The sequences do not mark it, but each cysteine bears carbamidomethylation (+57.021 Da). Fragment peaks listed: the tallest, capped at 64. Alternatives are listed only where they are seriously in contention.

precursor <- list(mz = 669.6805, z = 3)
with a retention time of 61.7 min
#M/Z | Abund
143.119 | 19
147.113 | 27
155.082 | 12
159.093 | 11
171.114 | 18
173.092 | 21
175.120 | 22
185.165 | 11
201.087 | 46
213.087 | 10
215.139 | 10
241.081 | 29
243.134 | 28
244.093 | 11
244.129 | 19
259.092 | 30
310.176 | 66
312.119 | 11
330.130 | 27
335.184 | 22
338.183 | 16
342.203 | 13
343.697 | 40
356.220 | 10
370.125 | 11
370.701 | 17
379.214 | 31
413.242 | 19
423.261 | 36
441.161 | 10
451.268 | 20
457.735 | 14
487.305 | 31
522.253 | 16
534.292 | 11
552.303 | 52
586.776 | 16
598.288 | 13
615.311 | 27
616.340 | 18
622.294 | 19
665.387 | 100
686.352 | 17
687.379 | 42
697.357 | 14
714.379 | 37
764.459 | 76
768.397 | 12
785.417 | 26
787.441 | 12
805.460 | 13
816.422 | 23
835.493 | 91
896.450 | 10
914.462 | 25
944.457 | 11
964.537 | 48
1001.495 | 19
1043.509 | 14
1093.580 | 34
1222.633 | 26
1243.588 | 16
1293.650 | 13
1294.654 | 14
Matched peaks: 665.39 (y_5); 835.49 (y_7); 764.46 (y_6); 310.18 (y_2); 552.30 (y_4); 964.54 (y_8); 201.09 (internal-AE); 714.38 (b_6); 423.26 (y_3); 1093.58 (y_9); 259.09 (internal-EE); 241.08 (internal-EE-H2O); 243.13 (internal-LE); 330.13 (internal-AEE); 147.11 (y_1); 615.31 (b_5); 785.42 (b_7); 1222.63 (y_10); 914.46 (b_8); 173.09 (internal-AE-CO); 143.12 (internal-VA-CO); 413.24 (internal-EAVL); 244.13 (b_2); 622.29 (b_11(2+)); 171.11 (internal-VA); 522.25 (b_9(2+)); 1243.59 (b_11); 586.78 (b_10(2+)); 457.74 (b_8(2+)); 1294.65 (y_11 isotope); 697.36 (b_6-NH3); 1043.51 (b_9); 342.20 (internal-VLE); 1293.65 (y_11); 598.29 (b_5-NH3); 768.40 (b_7-NH3); 534.29 (y_4-H2O); 244.09 (internal-DQ); 312.12 (internal-AEE-H2O); 356.22 (internal-LEI); 896.45 (b_8-H2O); 215.14 (internal-LE-CO)
Top hit: KDKDQVAEEEAVLEIYK, 99%
Mods: none
Molecular formula: C88H143N21O32
Theoretical neutral mass: 2006.0208 Da
Backbone bonds with an ion: 13 of 16
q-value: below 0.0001
Source protein: GapR-like DNA-binding domain-containing protein (Pden_1740, A1B2U3)
Protein positions: 58-74
Stretches of unproven order: K1-D2, K3-Q5
Probably co-isolated: VTHLPGLSVTGQEAEGAAIR/3 at m/z 669.36, with 175.12 (y_1); 338.18 (b_3); 451.27 (b_4); 616.34 (y_6); 687.38 (y_7); 805.46 (b_8); 816.42 (y_8)

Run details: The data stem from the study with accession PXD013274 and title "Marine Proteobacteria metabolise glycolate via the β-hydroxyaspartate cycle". Derived from Paracoccus denitrificans PD1222. Experimental condition: strain: PD1222; material: cells; time: mid-exponential phase; extract: SDS lysate, tryptic peptides (SP3). Proteolytic enzyme: trypsin. The experiment used Q Exactive as its mass spectrometer.